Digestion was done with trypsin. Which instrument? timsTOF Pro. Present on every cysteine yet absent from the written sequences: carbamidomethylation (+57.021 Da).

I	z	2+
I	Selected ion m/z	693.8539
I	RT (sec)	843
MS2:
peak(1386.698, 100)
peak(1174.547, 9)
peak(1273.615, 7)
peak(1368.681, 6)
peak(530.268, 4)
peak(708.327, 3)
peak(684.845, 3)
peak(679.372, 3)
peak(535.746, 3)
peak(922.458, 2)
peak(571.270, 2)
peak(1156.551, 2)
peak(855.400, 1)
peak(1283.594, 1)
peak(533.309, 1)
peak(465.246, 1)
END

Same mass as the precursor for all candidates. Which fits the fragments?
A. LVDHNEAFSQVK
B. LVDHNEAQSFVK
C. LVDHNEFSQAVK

It's C: LVDHNEFSQAVK. Matching b and y ions: 8 for A, 8 for B and 10 for C.

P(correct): 99%
Ion assignments:
679.37 y(6)
922.46 y(8) +NE
530.27 y(9) 2+ +H
1174.55 y(10) +D
1273.62 y(11) +V
465.25 b(4)
708.33 b(6) +NE
855.40 b(7) +F
535.75 b(9) 2+ +SQ
571.27 b(10) 2+ +A
1156.55 y(10)-H2O
684.85 parent-H2O 2+
1386.70 parent